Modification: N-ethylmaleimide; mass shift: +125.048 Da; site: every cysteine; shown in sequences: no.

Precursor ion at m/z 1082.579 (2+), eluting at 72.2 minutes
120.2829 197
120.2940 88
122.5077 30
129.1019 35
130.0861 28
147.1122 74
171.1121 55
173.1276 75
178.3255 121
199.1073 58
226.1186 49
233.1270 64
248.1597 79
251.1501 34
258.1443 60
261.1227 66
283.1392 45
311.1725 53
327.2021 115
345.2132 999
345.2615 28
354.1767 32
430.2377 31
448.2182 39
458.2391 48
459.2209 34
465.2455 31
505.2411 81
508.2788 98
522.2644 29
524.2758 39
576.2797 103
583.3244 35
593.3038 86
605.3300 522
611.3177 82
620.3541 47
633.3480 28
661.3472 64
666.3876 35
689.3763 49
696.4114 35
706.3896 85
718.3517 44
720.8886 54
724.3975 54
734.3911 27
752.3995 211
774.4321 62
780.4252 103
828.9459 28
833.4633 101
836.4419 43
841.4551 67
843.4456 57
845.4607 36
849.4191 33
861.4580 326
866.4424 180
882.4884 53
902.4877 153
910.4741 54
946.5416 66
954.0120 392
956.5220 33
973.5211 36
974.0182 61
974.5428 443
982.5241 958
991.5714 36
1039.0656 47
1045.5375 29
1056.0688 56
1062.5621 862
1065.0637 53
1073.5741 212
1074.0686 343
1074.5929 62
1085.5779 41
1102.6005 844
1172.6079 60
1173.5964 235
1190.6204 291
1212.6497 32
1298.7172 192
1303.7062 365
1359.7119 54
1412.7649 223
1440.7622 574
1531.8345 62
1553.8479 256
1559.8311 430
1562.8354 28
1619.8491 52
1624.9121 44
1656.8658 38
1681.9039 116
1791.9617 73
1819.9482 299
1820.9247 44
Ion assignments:
129.1019 → y_1-H2O
130.0861 → y_1-NH3
147.1122 → y_1
171.1121 → int IG
173.1276 → a_2
199.1073 → int PT
226.1186 → int PQ
233.1270 → int PY-CO
248.1597 → y_2
251.1501 → int LH
258.1443 → b_3
261.1227 → int PY
283.1392 → int GPQ
311.1725 → int PVN
327.2021 → y_3-H2O
345.2132 → y_3
354.1767 → int PQGA
458.2391 → int PVNF
459.2209 → int PYPT
465.2455 → b_5-H2O
505.2411 → int FPYP
508.2788 → y_4
522.2644 → b_6-H2O
593.3038 → b_7-H2O
605.3300 → y_5
611.3177 → b_7
706.3896 → b_8-H2O
718.3517 → int PVNFPY
720.8886 → y_12 2+
724.3975 → b_8
734.3911 → y_6-H2O
752.3995 → y_6
780.4252 → b_15 2+
828.9459 → b_16 2+
833.4633 → a_9
841.4551 → y_15 2+
843.4456 → b_9-H2O
849.4191 → y_7-NH3
861.4580 → b_9
866.4424 → y_7
910.4741 → b_17 2+
946.5416 → a_10
954.0120 → y_17 2+
973.5211 → y_18-H2O 2+
974.0182 → y_18-NH3 2+
974.5428 → b_10
982.5241 → y_18 2+
1039.0656 → y_19 2+
1045.5375 → y_9-NH3
1062.5621 → y_9
1073.5741 → p-H2O 2+
1074.0686 → p-NH3 2+
1085.5779 → b_11-NH3
1102.6005 → b_11
1172.6079 → y_10-H2O
1173.5964 → y_10-NH3
1190.6204 → y_10
1298.7172 → b_13
1303.7062 → y_11
1412.7649 → b_14
1440.7622 → y_12
1531.8345 → a_15
1553.8479 → y_13
1559.8311 → b_15
1681.9039 → y_15
1791.9617 → y_16-H2O
1819.9482 → b_17
Candidates, best first:
- SIGPQGALHLQPVNFPYPTK, 0.99
PTMs: none; Calculated monoisotopic mass: 2163.1477 Da; Share of listed intensity explained: 87%; Backbone bonds with an ion: 16 of 19; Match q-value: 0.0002; Observed mass: 2163.143 Da

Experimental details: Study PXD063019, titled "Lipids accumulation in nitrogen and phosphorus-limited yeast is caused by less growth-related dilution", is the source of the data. The study's record names Yarrowia lipolytica and Rhodotorula toruloides. Sample conditions: strain: IFO0880; material: cells; method: label-free data-dependent acquisition, Orbitrap Fusion Lumos. Digest: trypsin. The spectra were recorded with HCD fragmentation.